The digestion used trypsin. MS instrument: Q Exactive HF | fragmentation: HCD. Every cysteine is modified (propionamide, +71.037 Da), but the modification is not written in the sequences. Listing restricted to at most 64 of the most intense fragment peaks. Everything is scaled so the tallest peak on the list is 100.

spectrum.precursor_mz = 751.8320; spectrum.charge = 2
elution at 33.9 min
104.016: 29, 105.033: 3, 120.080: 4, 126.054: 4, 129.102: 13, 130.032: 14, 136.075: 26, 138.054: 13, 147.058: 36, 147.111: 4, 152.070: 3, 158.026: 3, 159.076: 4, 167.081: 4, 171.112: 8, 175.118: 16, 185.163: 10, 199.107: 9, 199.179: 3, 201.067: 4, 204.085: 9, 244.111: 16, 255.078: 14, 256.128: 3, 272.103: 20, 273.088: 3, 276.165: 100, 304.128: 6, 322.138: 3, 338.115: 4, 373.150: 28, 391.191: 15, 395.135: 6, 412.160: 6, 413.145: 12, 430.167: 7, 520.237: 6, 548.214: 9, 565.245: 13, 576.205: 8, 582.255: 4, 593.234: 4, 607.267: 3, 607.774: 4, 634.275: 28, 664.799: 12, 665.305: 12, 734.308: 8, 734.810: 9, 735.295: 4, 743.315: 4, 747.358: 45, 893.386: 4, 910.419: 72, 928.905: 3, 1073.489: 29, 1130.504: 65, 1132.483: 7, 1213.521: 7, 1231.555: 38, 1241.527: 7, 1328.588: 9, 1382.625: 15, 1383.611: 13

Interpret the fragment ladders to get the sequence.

The 2+ precursor at m/z 751.8320 corresponds to a neutral mass of 1501.649 Da.

From the C-terminus, the y series, with water plus one proton (19.018) as its origin:
y1 175.118: +156.100 = R
y2 276.165: +101.047 = T
y3 391.191: +115.026 = D
y4 520.237: +129.046 = E
y5 634.275: +114.038 = N
y6 747.358: +113.083 = L/I
y7 910.419: +163.061 = Y
y8 1073.489: +163.070 = Y
y9 1130.504: +57.015 = G
y10 1231.555: +101.051 = T
y11 1328.588: +97.033 = P
From: last y ion; to: whole peptide (MH+); difference: 174.07 = C(+71.04)

From the N-terminus, the b series, with one proton (1.007) as its origin:
b2 272.103: +271.096 = a gap, perhaps C(+71.04) + P
b3 373.150: +101.047 = T
b4 430.167: +57.017 = G
b5 593.234: +163.067 = Y

Matched to CPTGYYLNEDTR, 1501.651 Da calc. The masses do not tell L from I, so that choice is not read from the ladders.

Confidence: 0.99
Marked peaks:
m/z 136.08: imm(Y)
m/z 147.06: a1
m/z 159.08: internal TG
m/z 171.11: internal PT-CO
m/z 175.12: y1
m/z 199.11: internal PT
m/z 244.11: a2
m/z 256.13: internal PTG
m/z 272.10: b2
m/z 276.17: y2
m/z 304.13: internal TGY-H2O
m/z 322.14: internal TGY
m/z 373.15: b3
m/z 391.19: y3
m/z 412.16: b4-H2O
m/z 430.17: b4
m/z 520.24: y4
m/z 582.26: internal PTGYY
m/z 593.23: b5
m/z 607.27: y10-H2O(2+)
m/z 607.77: y10-NH3(2+)
m/z 634.28: y5
m/z 664.80: y11(2+)
m/z 665.31: y11(2+)+i
m/z 743.32: prec-NH3(2+)
m/z 747.36: y6
m/z 893.39: y7-NH3
m/z 910.42: y7
m/z 1073.49: y8
m/z 1130.50: y9
m/z 1231.56: y10
m/z 1328.59: y11